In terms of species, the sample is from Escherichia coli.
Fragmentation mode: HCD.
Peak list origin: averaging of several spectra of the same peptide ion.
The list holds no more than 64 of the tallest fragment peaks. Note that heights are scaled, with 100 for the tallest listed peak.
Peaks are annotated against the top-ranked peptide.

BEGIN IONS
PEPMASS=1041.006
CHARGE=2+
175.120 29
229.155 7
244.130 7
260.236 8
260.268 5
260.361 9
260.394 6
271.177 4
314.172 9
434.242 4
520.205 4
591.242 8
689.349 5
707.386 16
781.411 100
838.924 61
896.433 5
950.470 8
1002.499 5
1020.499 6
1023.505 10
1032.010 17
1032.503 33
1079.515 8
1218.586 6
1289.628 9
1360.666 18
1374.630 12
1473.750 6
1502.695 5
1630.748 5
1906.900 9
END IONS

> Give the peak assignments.
175.120: y1
707.386: y5
950.470: y7
1079.515: y8
689.349: y11^2
781.411: y13^2
838.924: y14^2
896.433: y15^2
520.205: b5
591.242: b6
1002.499: b10
1374.630: b13
1502.695: b14
1630.748: b15
1906.900: b17
271.177: y2-NH3
434.242: y3-NH3
1218.586: y9-NH3
1289.628: y10-NH3
1360.666: y11-NH3
1473.750: y12-NH3
1032.010: parent-H2O^2
1032.503: parent-NH3^2

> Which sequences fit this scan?
  AAFDDAIAARENEQQYIR - 0.99

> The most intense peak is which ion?
That peak, m/z 781.411, is y13^2: the last 13 residues (AIAARENEQQYIR), charge 2+.

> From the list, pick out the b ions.
b5, b6, b10, b13, b14, b15 and b17.

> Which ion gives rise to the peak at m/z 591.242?
mz=591.242; ion=b6; description=the first 6 residues (AAFDDA), charge 1+